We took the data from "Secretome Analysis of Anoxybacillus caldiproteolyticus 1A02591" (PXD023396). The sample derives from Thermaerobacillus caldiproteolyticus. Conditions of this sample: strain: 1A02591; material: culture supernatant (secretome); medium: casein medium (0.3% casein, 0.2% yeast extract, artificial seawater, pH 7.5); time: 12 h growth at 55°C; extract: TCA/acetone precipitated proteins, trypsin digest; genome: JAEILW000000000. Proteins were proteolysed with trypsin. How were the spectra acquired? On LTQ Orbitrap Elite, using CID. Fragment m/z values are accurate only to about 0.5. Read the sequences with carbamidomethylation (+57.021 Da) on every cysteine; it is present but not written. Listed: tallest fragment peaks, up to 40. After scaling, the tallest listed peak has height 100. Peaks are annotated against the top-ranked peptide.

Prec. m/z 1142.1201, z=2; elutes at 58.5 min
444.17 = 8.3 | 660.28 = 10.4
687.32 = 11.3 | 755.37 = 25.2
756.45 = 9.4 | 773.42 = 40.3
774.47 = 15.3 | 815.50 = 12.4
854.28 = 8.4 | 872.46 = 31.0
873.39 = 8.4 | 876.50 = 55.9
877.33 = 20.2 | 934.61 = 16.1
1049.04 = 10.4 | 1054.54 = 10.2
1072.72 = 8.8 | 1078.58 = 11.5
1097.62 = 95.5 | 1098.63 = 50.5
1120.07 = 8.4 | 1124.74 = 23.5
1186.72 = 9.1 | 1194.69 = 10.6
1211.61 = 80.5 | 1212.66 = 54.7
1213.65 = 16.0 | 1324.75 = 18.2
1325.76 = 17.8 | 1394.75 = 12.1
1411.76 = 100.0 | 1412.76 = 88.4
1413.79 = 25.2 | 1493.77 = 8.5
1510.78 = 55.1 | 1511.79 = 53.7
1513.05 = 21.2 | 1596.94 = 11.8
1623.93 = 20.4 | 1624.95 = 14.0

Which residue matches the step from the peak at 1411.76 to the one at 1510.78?
The match is valine (V): gap 99.02, residue mass 99.07.

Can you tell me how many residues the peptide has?
The peptide has 21 residues.

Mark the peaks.
444.17 -> y4 | 687.32 -> y6 +NE | 815.50 -> y7 +K | 1097.62 -> y10 +PAN | 1211.61 -> y11 +N | 1324.75 -> y12 +I | 1411.76 -> y13 +S | 1510.78 -> y14 +V | 1623.93 -> y15 +I | 876.50 -> y16++ +K | 1049.04 -> y19++ +TED | 660.28 -> b6 | 773.42 -> b7 +I | 872.46 -> b8 +V | 1072.72 -> b10 +SI | 1186.72 -> b11 +N | 1596.94 -> b15 | 1194.69 -> y11-NH3 | 1394.75 -> y13-NH3 | 1493.77 -> y14-NH3 | 755.37 -> b7-H2O | 1054.54 -> b10-H2O | 774.47 -> b7 isotope | 873.39 -> b8 isotope | 1098.63 -> y10 isotope | 1212.66 -> y11 isotope | 1325.76 -> y12 isotope | 1412.76 -> y13 isotope | 1511.79 -> y14 isotope | 1624.95 -> y15 isotope

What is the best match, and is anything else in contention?
VSTEDKIVSINPANKNEVIGR, 0.99

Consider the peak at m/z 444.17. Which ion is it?
The ion observed at m/z 444.17 is y4. It represents the last 4 residues (VIGR), charge 1+.

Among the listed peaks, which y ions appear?
y4, y6, y7, y10, y11, y12, y13, y14, y15, y16 and y19.

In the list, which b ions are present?
b6, b7, b8, b10, b11 and b15.